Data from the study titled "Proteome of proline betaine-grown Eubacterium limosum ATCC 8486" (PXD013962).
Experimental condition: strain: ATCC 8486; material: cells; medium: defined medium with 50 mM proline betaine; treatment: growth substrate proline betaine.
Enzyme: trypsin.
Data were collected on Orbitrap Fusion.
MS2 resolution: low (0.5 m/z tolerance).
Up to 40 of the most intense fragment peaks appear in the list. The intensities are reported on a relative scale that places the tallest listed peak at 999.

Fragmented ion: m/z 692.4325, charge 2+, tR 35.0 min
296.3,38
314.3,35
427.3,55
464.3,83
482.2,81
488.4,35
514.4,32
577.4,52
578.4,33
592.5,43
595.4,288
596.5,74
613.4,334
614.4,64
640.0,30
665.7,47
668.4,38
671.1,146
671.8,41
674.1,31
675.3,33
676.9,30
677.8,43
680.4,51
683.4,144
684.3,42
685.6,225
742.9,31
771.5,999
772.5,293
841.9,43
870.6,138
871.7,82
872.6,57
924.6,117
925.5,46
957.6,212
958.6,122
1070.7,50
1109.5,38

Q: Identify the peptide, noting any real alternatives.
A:
#1 LSLLSVPSVTVLR | near certain, 99%

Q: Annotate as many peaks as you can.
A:
771.5	y7
613.4	b6
772.5	y7 iso1
595.4	b6-H2O
957.6	y9
683.4	p-H2O++
870.6	y8
958.6	y9 iso1
871.7	y8 iso1
596.5	b6-H2O iso1
614.4	b6 iso1
427.3	b4
1070.7	y10
592.5	y11++
296.3	b3-H2O
488.4	y4
314.3	b3
514.4	b5

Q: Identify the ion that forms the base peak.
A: The ion y7 gives the peak at m/z 771.5; it corresponds to the last 7 residues (PSVTVLR), charge 1+.

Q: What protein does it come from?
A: ATPase (B2M23_19070, A0AAC9W494), residues 94 to 106.

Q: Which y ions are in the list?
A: y4, y7, y8, y9, y10 and y11.